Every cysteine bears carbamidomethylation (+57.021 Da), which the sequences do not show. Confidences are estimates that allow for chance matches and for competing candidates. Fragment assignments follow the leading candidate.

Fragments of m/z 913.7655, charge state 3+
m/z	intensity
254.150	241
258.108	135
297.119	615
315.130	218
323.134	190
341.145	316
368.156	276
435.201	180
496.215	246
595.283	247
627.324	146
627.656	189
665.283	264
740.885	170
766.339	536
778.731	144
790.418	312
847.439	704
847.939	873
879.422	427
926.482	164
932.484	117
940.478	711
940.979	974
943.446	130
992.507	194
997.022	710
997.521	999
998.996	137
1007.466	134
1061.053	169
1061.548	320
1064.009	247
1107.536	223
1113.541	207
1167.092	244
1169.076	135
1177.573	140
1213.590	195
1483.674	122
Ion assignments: 297.119 (b_3-H2O), 315.130 (b_3), 368.156 (b_4-H2O), 435.201 (y_3), 496.215 (b_5-H2O), 595.283 (b_6-H2O), 766.339 (y_6), 879.422 (y_7), 992.507 (y_8), 1007.466 (y_16^2), 1064.009 (y_17^2), 1107.536 (y_9), 1113.541 (y_18^2), 1177.573 (y_19^2), 1483.674 (y_12)
Proposed sequence: EGQAQVLECLKDNFDILTTECQK
Match confidence: 0.90
Modifications: only the fixed ones
Chemical formula: C115H187N31O42S2
Calculated mass: 2738.2891 Da
Intensity explained: 32%
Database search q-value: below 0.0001
Protein match: Golgi apparatus protein 1 (NEMVEDRAFT_v1g81294, A7RHA9)
Location: 730-752
Protein's organism: Nematostella vectensis

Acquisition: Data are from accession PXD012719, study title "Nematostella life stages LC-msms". Sampled organism(s): Nematostella vectensis. The digest was prepared with trypsin. Acquisition: HCD on Q Exactive.